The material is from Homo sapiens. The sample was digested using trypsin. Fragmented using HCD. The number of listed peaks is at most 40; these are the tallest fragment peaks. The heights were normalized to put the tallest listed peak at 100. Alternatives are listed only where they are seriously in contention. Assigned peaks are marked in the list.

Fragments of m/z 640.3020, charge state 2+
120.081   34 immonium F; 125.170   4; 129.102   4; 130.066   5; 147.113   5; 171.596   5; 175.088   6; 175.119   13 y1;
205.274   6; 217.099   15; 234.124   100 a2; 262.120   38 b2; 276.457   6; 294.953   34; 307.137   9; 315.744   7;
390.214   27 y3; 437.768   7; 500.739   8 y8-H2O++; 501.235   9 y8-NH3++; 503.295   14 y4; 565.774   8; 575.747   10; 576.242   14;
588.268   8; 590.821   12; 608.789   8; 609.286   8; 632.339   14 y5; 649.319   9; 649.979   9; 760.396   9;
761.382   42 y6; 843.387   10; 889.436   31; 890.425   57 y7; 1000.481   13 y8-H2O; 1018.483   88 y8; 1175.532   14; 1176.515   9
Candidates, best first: {"NFQEEQ(deam)INTR": "99%"}
Calculated mass: 1278.5840 Da
Error: +4.2 ppm
Share of listed intensity explained: 63%
From protein: DnaJ homolog subfamily C member 10 (DNAJC10, Q8IXB1)
Measured neutral mass: 1278.589 Da
Stretches of unproven order: N1-F2, N8-T9